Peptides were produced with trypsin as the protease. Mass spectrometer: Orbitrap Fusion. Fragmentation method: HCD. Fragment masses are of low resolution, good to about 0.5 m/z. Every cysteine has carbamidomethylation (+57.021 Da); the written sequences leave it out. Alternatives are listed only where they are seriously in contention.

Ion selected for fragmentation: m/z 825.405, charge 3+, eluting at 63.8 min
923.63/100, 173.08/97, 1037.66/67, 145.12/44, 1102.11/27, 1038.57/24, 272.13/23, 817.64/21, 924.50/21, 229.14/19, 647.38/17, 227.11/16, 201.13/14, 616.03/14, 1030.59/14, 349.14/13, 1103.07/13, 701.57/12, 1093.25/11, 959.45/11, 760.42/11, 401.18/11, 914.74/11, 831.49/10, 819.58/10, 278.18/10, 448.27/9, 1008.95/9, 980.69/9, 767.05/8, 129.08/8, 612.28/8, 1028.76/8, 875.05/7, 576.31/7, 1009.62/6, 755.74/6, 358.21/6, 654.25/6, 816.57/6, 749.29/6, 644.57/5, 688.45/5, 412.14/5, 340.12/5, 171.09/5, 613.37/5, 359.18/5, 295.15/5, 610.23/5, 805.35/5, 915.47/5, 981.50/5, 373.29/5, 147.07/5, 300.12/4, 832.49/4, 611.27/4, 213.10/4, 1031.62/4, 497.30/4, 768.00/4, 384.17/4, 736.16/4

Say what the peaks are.
129.08 = y1-H2O, 145.12 = a2, 147.07 = y1, 173.08 = b2, 201.13 = b4++, 272.13 = b3, 278.18 = y2, 349.14 = y3, 401.18 = b4, 448.27 = y4, 497.30 = b6-H2O, 576.31 = y5, 612.28 = b7-NH3, 616.03 = y17+++, 644.57 = y12++, 647.38 = y6, 701.57 = y13++, 749.29 = b15-H2O++, 760.42 = y7, 767.05 = y14++, 817.64 = y15++, 819.58 = p-H2O+++, 831.49 = y8, 832.49 = y8 isotope, 875.05 = y16++, 914.74 = b18++ or y17-H2O++, 923.63 = y17++, 959.45 = y9, 980.69 = y18++, 1008.95 = y19++, 1030.59 = y10, 1031.62 = y10 isotope, 1037.66 = y20++, 1093.25 = y21-H2O++, 1102.11 = y21++

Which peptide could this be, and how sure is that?
TAVEGGNPDTMNEKAQALAQVAMK (confident, 99%)

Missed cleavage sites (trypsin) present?
Missed sites: 1, after K14.

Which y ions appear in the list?
y1, y2, y3, y4, y5, y6, y7, y8, y9, y10, y12, y13, y14, y15, y16, y17, y18, y19, y20 and y21.

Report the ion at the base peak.
Ion: y17++. m/z: 923.63. Corresponds to the last 17 residues (PDTMNEKAQALAQVAMK), charge 2+.

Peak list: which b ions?
b2, b3 and b4.